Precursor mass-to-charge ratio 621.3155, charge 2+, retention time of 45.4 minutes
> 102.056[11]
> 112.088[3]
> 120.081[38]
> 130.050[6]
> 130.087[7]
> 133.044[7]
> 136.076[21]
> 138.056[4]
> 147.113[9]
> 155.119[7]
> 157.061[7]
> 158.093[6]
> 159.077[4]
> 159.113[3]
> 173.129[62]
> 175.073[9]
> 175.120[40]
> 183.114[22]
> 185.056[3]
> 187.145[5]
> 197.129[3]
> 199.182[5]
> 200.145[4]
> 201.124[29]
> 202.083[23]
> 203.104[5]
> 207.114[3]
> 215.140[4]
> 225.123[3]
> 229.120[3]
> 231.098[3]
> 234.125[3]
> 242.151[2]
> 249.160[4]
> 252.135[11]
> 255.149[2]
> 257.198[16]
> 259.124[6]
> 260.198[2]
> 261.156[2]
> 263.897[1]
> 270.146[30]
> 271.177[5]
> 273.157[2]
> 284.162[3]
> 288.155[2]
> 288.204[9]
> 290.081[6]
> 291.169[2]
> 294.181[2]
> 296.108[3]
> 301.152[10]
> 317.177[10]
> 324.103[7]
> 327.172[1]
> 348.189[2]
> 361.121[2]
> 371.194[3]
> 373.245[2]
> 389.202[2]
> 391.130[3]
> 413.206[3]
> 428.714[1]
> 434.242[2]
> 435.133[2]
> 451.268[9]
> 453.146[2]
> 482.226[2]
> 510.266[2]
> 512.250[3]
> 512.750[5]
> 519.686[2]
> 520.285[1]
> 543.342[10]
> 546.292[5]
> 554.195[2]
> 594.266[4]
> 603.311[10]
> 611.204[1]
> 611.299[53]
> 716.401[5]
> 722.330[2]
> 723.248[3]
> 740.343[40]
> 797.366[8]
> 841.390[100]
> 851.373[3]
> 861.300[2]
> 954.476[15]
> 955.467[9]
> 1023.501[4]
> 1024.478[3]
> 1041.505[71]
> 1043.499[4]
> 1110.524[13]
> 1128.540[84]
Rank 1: ISSLTEC[Carbamidomethyl]YLR [99%]
Monoisotopic mass: 1240.6122 Da
Error: +3.4 ppm
Share of listed intensity explained: 71%
Bond coverage: 9 of 9
Precursor neutral mass: 1240.616 Da
Order taken from the database: none
Fragment matches: [(102.056, "immonium E"), (112.088, "immonium R-NH3"), (133.044, "immonium C(cam)"), (136.076, "immonium Y"), (157.061, "internal SS-H2O"), (158.093, "y1-NH3"), (173.129, "a2"), (175.073, "internal SS"), (175.120, "y1"), (183.114, "b2-H2O"), (187.145, "internal LT-CO"), (197.129, "internal LT-H2O"), (201.124, "b2"), (203.104, "internal TE-CO"), (215.140, "internal LT"), (231.098, "internal TE"), (270.146, "b3-H2O"), (271.177, "y2-NH3"), (288.155, "b3"), (288.204, "y2"), (290.081, "internal EC[Carbamidomethyl]"), (296.108, "internal C[Carbamidomethyl]Y-CO"), (324.103, "internal C[Carbamidomethyl]Y"), (389.202, "internal SSLT"), (391.130, "internal TEC[Carbamidomethyl]"), (434.242, "y3-NH3"), (435.133, "internal EC[Carbamidomethyl]Y-H2O"), (451.268, "y3"), (453.146, "internal EC[Carbamidomethyl]Y"), (512.250, "y8-H2O^2"), (554.195, "internal TEC[Carbamidomethyl]Y"), (611.299, "y4"), (722.330, "y5-H2O"), (740.343, "y5"), (841.390, "y6"), (954.476, "y7"), (1023.501, "y8-H2O"), (1024.478, "y8-NH3"), (1041.505, "y8"), (1110.524, "y9-H2O"), (1128.540, "y9")]
Probably mixed in: SNVLLIGPTGSGK [z=2] - y1 147.113, b2 202.083, y3 291.169, b3 301.152, y4 348.189, y6 546.292, y7 603.311, y8 716.401

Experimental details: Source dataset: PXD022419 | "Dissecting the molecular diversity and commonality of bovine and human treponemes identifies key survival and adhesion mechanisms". Proteins were cut into peptides with trypsin. Mass spectrometer: Q Exactive.